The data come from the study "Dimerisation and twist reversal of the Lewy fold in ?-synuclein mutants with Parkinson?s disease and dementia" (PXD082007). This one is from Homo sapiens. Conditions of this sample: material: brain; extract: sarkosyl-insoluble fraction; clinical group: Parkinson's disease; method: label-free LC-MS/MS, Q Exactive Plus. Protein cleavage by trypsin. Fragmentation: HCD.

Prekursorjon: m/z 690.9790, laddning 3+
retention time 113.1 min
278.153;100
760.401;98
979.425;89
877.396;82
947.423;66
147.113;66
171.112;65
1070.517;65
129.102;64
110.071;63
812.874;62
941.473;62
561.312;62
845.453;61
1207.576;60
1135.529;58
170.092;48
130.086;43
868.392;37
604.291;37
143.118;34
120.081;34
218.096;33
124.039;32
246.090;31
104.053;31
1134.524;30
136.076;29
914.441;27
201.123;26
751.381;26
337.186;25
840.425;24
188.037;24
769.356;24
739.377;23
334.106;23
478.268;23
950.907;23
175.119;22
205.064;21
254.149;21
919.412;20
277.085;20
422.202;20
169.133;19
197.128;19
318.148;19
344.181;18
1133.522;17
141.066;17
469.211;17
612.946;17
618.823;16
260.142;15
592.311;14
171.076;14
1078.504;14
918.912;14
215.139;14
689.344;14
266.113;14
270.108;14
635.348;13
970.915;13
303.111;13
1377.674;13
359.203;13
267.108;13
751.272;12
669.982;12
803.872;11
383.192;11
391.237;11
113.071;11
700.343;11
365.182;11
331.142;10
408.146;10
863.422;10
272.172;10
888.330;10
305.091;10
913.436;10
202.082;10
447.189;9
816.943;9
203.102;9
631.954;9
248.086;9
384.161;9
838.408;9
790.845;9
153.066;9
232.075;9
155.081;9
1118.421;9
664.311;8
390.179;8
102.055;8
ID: LGM(+15.99)ESC(+57.02)GIHETTFNSIMK
Match probability: 99%
Mods: oxidation on M3 and carbamidomethylation on C6
Elemental formula: C86H139N23O30S3
Monoisotopic mass: 2069.9220 Da
Mass error: -3.3 ppm
Matched intensity: 59%
Cleavage: one end was not made by the enzyme
Residues whose order the peaks leave open: none
Assignments: 102.06 -> imm(E) | 104.05 -> imm(M) | 110.07 -> imm(H) | 120.08 -> imm(F) | 129.10 -> y1-H2O | 130.09 -> y1-NH3 | 143.12 -> a2 | 147.11 -> y1 | 171.11 -> b2 | 201.12 -> internal SI | 202.08 -> internal NS | 203.10 -> internal TT | 205.06 -> internal GM(+15.99) | 254.15 -> b3-CH4SO | 260.14 -> y2-H2O | 267.11 -> internal HE | 277.09 -> internal M(+15.99)E | 278.15 -> y2 | 305.09 -> internal SC(+57.02)G | 318.15 -> b3 | 331.14 -> internal C(+57.02)GI | 334.11 -> internal GM(+15.99)E | 383.19 -> b4-CH4SO | 391.24 -> y3 | 447.19 -> b4 | 478.27 -> y4 | 592.31 -> y5 | 604.29 -> y10++ | 689.34 -> y12++ | 739.38 -> y6 | 751.27 -> b7 | 769.36 -> y13++ | 803.87 -> y14-H2O++ | 812.87 -> y14++ | 840.43 -> y7 | 868.39 -> y15-H2O++ | 877.40 -> y15++ | 918.91 -> y16-CH4SO++ | 919.41 -> y16-CH4SO++ iso1 | 941.47 -> y8 | 947.42 -> y17-CH4SO++ | 950.91 -> y16++ | 970.92 -> y17-NH3++ | 979.43 -> y17++ | 1070.52 -> y9 | 1207.58 -> y10 | 1377.67 -> y12